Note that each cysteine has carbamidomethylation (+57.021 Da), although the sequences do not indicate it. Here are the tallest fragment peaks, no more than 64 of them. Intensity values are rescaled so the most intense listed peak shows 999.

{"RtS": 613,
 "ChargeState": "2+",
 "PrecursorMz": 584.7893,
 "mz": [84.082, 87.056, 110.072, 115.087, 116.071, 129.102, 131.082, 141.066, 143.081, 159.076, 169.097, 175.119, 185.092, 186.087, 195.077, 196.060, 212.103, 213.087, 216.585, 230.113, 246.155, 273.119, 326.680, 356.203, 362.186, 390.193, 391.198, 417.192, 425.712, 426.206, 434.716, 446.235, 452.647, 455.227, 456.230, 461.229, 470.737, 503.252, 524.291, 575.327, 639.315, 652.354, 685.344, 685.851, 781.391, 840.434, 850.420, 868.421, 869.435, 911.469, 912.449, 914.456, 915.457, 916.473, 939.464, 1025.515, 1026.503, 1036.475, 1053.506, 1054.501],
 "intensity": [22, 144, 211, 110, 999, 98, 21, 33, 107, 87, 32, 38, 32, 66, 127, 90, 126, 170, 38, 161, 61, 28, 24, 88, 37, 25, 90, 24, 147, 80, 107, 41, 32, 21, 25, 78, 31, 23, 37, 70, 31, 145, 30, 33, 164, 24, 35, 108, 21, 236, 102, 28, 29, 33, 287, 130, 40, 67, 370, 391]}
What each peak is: 87.06 imm N | 115.09 a2 | 116.07 y1 | 131.08 internal SA-CO | 141.07 internal SA-H2O | 143.08 b2 | 159.08 internal SA | 169.10 internal PA | 186.09 internal AN | 212.10 y2-H2O | 213.09 y2-NH3 | 230.11 y2 | 273.12 internal SAN | 326.68 b7++ | 356.20 b4 | 391.20 b8++ | 425.71 b9-H2O++ | 426.21 b9-NH3++ | 434.72 b9++ | 461.23 b10-H2O++ | 524.29 b6 | 652.35 b7 | 781.39 b8 | 840.43 a9 | 850.42 b9-H2O | 868.42 b9 | 911.47 a10 | 939.46 b10 | 1025.52 a11 | 1026.50 y10 | 1036.48 b11-NH3 | 1053.51 b11 | 1054.50 b11 13C
Call: AAGRPAQESANP, near certain, 99%
Modified residues: none
Molecular formula: C47H77N17O18
Calculated mass: 1167.5632 Da
Share of listed intensity explained: 78%
Bonds covered: 8 of 11
Species: Frankia alni
Order taken from the database: G3-R4, P5-A6

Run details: This sample is of Frankia alni ACN14a origin. Recorded for this sample: strain: ACN14a. Protein cleavage by trypsin. The instrument used was Q Exactive.